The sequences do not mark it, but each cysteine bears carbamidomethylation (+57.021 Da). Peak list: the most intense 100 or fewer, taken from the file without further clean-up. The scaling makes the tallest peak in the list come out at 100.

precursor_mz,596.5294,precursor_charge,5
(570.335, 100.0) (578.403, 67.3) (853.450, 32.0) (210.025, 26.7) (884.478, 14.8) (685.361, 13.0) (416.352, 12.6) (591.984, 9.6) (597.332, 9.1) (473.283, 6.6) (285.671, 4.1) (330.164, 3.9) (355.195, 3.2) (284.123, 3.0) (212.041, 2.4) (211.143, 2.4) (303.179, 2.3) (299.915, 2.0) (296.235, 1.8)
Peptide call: ALTSISSELVPLLTAEGKPAFPADPAVQR
Estimated probability: 0.60
Observed mass: 2977.611 Da
Peak labels: 570.335 (y5) | 853.450 (y8) | 884.478 (y17 2+) | 685.361 (y6) | 473.283 (y4) | 285.671 (y5 2+) | 330.164 (internal SEL) | 355.195 (b4-H2O) | 284.123 (internal PAD) | 211.143 (internal PL) | 303.179 (y2)

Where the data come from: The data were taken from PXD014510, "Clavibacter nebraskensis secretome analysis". Species: Clavibacter nebraskensis NCPPB 2581. Sample conditions: material: bacterial secretome; strain: DOAB232 (weakly aggressive); medium: tomato xylem sap (non-host). Digestion: trypsin. The experiment used Q Exactive as its mass spectrometer.